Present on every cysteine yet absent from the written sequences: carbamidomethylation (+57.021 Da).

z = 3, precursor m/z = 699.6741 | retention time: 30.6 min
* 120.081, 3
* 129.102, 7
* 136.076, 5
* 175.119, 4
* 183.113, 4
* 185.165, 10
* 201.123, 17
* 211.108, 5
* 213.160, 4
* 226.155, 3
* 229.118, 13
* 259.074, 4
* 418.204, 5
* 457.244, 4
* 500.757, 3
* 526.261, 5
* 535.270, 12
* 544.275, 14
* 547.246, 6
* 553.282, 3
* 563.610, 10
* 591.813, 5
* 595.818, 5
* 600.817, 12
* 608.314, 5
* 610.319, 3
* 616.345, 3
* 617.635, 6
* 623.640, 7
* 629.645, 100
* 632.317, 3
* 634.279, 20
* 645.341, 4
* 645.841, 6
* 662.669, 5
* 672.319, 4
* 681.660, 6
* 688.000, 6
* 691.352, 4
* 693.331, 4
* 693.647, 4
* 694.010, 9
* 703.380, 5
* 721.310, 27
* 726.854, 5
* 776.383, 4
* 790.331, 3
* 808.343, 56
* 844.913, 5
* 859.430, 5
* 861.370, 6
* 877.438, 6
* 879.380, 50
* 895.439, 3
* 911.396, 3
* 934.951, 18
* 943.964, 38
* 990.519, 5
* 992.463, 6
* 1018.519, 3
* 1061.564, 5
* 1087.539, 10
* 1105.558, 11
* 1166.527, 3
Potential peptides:
* EVPKLNYSSSLASSSEENR: 99%
Mods: none; Formula: C87H141N25O35; Error: -0.8 ppm; Backbone bonds with an ion: 11 of 18; Measured neutral mass: 2096.000 Da
Peak labels: 136.08 = immonium Y, 175.12 = y1, 201.12 = a2, 211.11 = b2-H2O, 226.16 = internal PK, 229.12 = b2, 418.20 = y3, 457.24 = b8-H2O^2+, 500.76 = b9-H2O^2+, 544.28 = b10-H2O^2+, 547.25 = y4, 553.28 = b10^2+, 600.82 = b11-H2O^2+, 616.35 = internal PKLNY, 623.64 = y17^3+, 634.28 = y5, 645.34 = b12^2+, 645.84 = b12^2+ 13C, 703.38 = internal PKLNYS, 721.31 = y6, 790.33 = y7-H2O, 808.34 = y7, 861.37 = y8-H2O, 879.38 = y8, 934.95 = y17^2+, 990.52 = a9, 992.46 = y9, 1018.52 = b9, 1087.54 = b10-H2O, 1105.56 = b10, 1166.53 = y11

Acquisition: Experimental condition: run type: standard. Fragmentation: HCD. Material: synthetic peptides.